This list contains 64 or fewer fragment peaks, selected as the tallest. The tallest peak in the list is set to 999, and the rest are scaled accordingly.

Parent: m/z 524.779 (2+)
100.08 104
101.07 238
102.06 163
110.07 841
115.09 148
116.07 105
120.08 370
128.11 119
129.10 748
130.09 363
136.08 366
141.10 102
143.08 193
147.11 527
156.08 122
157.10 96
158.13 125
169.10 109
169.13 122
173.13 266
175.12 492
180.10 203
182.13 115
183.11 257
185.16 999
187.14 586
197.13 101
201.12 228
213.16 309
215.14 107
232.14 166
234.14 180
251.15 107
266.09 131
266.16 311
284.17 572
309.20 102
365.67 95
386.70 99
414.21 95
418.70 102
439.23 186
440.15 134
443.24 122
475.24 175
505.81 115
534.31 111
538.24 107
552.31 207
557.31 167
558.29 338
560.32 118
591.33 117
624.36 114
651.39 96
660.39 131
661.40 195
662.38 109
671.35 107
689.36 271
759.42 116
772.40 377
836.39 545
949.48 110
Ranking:
1. VLM(+15.99)EYIHK [99%]
Modified residues: oxidation on M3; Theoretical neutral mass: 1047.5423 Da; Explained intensity: 51%; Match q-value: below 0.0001
Identified fragments: 185.16 -> a2+ | 110.07 -> immonium H | 129.10 -> y1-H2O+ | 284.17 -> y2+ | 836.39 -> y6+ | 147.11 -> y1+ | 772.40 -> y6-CH4SO+ | 136.08 -> immonium Y | 130.09 -> y1-NH3+ | 266.16 -> y2-H2O+ | 213.16 -> b2+ | 689.36 -> y5+ | 475.24 -> y7++ | 102.06 -> immonium E | 440.15 -> int. M(+15.99)EY | 443.24 -> y7-CH4SO++ | 560.32 -> y4+ | 949.48 -> y7+ | 671.35 -> y5-H2O+ | 418.70 -> y6++ | 386.70 -> y6-CH4SO++ | 414.21 -> int. YIH

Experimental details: The sample comes from Drosophila melanogaster. The peptides come from proteins digested with trypsin. Mass spectrometer Q Exactive, fragmentation HCD.